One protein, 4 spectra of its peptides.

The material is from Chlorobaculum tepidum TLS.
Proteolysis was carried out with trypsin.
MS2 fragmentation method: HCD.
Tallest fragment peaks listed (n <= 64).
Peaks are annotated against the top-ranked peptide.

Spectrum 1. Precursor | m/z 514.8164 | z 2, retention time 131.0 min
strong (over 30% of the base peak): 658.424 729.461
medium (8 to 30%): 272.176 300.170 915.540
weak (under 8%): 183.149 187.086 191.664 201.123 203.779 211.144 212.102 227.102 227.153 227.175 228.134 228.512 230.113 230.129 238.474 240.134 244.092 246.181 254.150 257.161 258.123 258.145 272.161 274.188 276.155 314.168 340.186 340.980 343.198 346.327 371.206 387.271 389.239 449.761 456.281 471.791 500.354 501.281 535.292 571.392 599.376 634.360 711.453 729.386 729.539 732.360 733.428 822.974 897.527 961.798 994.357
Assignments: y2+ 274.188, y3+ 387.271, y4+ 500.354, y5+ 571.392, y6+ 658.424, y7+ 729.461, y8+ 915.540, b2+ 300.170, b3+ 371.206, y2-NH3+ 257.161, y7-H2O+ 711.453, y8-H2O+ 897.527, y8-NH3++ 449.761, a2+ 272.176, ASA-H2O internal 212.102, LI internal 227.175, ASA internal 230.113, WA-CO internal 230.129, SAL-H2O internal 254.150, WA internal 258.123, SAL internal 272.161, ASAL internal 343.198
Peptide call: IWASALIVR
Certainty: near certain

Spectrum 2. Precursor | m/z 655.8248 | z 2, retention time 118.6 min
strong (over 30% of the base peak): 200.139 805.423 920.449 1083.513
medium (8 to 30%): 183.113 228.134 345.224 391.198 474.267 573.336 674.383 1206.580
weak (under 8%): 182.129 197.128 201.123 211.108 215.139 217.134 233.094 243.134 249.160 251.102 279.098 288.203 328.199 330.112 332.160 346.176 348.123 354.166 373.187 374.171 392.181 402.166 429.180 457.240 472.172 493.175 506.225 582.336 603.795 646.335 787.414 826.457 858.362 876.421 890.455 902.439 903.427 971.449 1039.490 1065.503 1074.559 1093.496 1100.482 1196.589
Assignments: y2+ 288.203, y3+ 345.224, y4+ 474.267, y5+ 573.336, y6+ 674.383, y7+ 805.423, y8+ 920.449, y9+ 1083.513, y10+ 1196.589, b2+ 228.134, b3+ 391.198, b4+ 506.225, y3-NH3+ 328.199, y4-NH3+ 457.240, y7-H2O+ 787.414, y8-H2O+ 902.439, y8-NH3+ 903.427, y9-H2O+ 1065.503, b2-NH3+ 211.108, b3-H2O+ 373.187, b3-NH3+ 374.171, a2+ 200.139, TV-H2O internal 183.113, TV internal 201.123, MT internal 233.094, YD-CO internal 251.102, YD internal 279.098, DMT-H2O internal 330.112, DMT internal 348.123, LYD internal 392.181
Peptide call: NLYDMTVEGIR
Certainty: near certain

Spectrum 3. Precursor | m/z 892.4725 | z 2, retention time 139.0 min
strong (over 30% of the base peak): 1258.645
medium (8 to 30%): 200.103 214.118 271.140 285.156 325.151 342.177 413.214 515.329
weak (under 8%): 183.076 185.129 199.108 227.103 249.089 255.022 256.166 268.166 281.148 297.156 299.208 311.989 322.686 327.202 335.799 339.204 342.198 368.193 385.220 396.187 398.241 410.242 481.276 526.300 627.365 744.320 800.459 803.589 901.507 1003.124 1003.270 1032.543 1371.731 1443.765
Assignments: y4+ 515.329, y7+ 800.459, y8+ 901.507, y9+ 1032.543, y11+ 1258.645, y12+ 1371.731, b2+ 200.103, b3+ 271.140, b4+ 342.177, b5+ 413.214, b6+ 526.300, y3-NH3+ 385.220, b2-NH3+ 183.076, b4-NH3+ 325.151, b5-NH3+ 396.187, AI internal 185.129, PE-CO internal 199.108, AAA internal 214.118, PE internal 227.103, AAI internal 256.166, AAAI internal 327.202
Peptide call: AQAAAIPEMTGLDLVQR
Certainty: near certain

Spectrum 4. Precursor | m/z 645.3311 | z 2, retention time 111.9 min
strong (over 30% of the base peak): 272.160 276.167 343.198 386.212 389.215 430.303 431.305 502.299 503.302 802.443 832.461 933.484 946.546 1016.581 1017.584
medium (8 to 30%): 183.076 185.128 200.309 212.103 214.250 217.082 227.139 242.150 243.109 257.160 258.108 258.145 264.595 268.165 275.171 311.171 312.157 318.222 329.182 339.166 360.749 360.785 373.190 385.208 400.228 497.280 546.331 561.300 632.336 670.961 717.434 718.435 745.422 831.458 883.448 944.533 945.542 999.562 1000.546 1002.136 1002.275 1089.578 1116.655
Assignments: y2+ 276.167, y5+ 561.300, y6+ 632.336, y7+ 745.422, y8+ 802.443, y9+ 933.484, y11+ 1089.578, b3+ 258.108, b2-H2O+ 183.076, b4-H2O+ 339.166
Peptide call: EAGVMGLAGIDTR
Certainty: near certain

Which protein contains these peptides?
Carbamoyl phosphate synthase small chain (carA, Q8KGA2).

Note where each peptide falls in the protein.
IWASALIVR (76-84), EAGVMGLAGIDTR (105-117), AQAAAIPEMTGLDLVQR (145-161), NLYDMTVEGIR (318-328).

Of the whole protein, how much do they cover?
Sequence coverage: 50/366 residues, 14%.